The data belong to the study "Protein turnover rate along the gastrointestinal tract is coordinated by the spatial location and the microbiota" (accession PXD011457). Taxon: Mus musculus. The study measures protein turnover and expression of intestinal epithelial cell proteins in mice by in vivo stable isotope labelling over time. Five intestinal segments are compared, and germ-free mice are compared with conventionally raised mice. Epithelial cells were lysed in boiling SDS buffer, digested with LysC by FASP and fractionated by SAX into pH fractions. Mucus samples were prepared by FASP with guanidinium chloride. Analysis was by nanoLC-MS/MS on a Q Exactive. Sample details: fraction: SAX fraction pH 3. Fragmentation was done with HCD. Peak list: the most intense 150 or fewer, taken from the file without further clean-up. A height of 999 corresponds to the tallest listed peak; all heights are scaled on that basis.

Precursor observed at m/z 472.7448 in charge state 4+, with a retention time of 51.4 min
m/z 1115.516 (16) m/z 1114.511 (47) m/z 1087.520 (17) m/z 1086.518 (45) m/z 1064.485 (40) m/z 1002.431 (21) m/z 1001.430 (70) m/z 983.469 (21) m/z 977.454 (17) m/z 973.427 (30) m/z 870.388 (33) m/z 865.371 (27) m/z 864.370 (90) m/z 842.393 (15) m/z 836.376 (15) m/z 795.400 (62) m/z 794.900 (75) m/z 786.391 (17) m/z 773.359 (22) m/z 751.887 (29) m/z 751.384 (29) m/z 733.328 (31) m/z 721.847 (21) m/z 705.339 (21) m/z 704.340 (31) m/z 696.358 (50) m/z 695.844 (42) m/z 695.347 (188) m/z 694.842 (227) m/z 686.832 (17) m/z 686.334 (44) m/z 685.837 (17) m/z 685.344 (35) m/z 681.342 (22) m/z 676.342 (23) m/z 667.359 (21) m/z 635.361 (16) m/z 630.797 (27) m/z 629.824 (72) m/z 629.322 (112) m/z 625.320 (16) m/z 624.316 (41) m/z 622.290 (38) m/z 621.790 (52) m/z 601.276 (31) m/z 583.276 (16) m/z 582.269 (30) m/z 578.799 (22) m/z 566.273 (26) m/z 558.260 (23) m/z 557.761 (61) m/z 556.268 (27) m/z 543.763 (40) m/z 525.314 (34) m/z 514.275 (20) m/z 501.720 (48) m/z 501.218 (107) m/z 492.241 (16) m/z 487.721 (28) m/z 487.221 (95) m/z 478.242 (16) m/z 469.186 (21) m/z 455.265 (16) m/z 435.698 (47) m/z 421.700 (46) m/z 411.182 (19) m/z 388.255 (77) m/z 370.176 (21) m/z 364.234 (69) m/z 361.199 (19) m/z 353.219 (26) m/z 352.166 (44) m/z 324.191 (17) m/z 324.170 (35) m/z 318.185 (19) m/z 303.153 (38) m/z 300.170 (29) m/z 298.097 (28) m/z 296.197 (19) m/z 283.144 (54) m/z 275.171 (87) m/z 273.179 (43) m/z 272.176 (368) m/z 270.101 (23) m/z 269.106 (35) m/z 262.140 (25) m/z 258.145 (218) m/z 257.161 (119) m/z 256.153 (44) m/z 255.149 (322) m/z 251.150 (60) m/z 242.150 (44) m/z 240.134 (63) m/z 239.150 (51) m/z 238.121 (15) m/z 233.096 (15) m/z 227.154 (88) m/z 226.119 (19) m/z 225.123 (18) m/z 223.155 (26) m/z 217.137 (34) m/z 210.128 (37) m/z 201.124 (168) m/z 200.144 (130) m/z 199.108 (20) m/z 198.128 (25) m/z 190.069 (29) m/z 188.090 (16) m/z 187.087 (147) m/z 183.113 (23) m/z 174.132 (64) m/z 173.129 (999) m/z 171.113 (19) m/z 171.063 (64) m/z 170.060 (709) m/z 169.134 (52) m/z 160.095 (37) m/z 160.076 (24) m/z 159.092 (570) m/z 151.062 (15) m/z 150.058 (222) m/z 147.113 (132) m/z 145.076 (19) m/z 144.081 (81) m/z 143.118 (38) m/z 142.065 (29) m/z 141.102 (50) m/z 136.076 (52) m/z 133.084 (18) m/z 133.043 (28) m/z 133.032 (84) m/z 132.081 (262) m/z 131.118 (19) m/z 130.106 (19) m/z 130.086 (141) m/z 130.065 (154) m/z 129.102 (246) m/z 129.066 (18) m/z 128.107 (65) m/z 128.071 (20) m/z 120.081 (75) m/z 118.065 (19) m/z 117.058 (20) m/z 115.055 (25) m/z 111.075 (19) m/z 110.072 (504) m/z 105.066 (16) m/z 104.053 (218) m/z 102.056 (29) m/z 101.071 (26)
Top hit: WISIMTERSVC[+57.0215]HLQK (0.99)
Mods: carbamidomethylation on C11
Molecular formula: C82H134N24O23S2
Calculated mass: 1886.9495 Da
Precursor mass error: +0.3 ppm
Explained intensity: 37%
Protein match: Annexin A2 (Anxa2, P07356)
Neutral mass: 1886.950 Da
Labelled peaks: [(101.071, "immonium Q"), (102.056, "immonium E"), (104.053, "immonium M"), (110.072, "immonium H"), (111.075, "immonium H M+1"), (129.102, "y1-H2O"), (130.086, "y1-NH3"), (130.106, "y1-H2O M+1"), (133.043, "immonium C(cam)"), (147.113, "y1"), (159.092, "immonium W"), (160.095, "immonium W M+1"), (257.161, "y2-H2O"), (258.145, "y2-NH3"), (262.140, "y6+++"), (272.176, "a2"), (273.179, "a2 M+1"), (275.171, "y2"), (300.170, "b2"), (388.255, "y3"), (411.182, "internal C[+57.0215]HL"), (514.275, "y8++"), (525.314, "y4"), (578.799, "y9++"), (629.322, "y10++"), (629.824, "y10++ M+1"), (685.344, "y5"), (685.837, "y11-H2O++"), (686.334, "y11-NH3++"), (686.832, "y11-NH3++ M+1"), (694.842, "y11++"), (695.347, "y11++ M+1"), (695.844, "y11++ M+2"), (751.384, "y12++"), (751.887, "y12++ M+1"), (786.391, "y13-NH3++"), (794.900, "y13++"), (795.400, "y13++ M+1")]